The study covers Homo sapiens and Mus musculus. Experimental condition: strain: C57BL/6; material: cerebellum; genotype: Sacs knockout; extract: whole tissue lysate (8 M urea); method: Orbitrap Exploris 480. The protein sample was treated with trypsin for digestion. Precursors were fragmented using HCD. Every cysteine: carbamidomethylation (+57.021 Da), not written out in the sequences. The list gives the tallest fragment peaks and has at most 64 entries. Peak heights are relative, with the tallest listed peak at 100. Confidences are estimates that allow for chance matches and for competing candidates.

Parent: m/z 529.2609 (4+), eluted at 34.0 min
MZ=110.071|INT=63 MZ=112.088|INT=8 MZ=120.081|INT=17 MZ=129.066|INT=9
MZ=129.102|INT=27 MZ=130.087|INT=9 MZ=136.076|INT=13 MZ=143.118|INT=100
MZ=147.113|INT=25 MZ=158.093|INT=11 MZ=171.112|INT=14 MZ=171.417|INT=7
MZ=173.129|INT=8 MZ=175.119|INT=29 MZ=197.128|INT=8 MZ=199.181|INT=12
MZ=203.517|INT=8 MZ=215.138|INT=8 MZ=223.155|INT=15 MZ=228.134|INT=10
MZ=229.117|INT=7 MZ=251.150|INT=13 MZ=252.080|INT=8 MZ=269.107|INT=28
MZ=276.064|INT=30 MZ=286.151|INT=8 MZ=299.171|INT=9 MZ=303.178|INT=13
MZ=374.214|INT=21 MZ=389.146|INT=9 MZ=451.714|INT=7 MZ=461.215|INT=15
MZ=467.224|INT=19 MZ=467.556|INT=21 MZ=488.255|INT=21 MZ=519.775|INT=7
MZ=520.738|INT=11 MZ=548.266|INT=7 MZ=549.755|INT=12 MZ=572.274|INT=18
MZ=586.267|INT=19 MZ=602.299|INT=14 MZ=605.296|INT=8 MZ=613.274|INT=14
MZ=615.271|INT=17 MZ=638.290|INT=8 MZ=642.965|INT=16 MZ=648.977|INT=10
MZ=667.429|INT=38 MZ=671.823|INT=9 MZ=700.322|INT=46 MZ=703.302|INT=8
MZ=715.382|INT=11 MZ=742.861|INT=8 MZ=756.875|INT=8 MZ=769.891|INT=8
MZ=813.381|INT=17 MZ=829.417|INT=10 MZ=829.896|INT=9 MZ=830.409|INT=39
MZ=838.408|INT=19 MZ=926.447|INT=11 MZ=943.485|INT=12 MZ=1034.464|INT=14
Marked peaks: 175.119 (y1 +R), 303.178 (y2 +Q), 374.214 (y3 +A), 488.255 (y4 +N), 602.299 (y5 +N), 715.382 (y6 +L), 830.409 (y7 +D), 943.485 (y8 +L), 838.408 (y14^2+), 171.112 (b2 +GL), 1034.464 (b9), 586.267 (b10^2+ +H), 700.322 (b12^2+ +LD), 158.093 (y1-NH3), 286.151 (y2-NH3), 813.381 (y7-NH3), 829.896 (y14-NH3^2+), 143.118 (a2), 197.128 (int LT-H2O), 215.138 (int LT), 223.155 (int HL-CO), 228.134 (int LN), 229.117 (int LD), 251.150 (int HL), 269.107 (int MH), 110.071 (imm H), 112.088 (imm R-NH3)
Top hit: GLMHHLTEDHLDLNNAQR (0.99)
Formula: C88H140N30O29S; Calculated mass: 2113.0123 Da; Backbone bonds with an ion: 11 of 17; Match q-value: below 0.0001; Order not fixed by the main ion series: G1-L2, M3-H4, H5-D9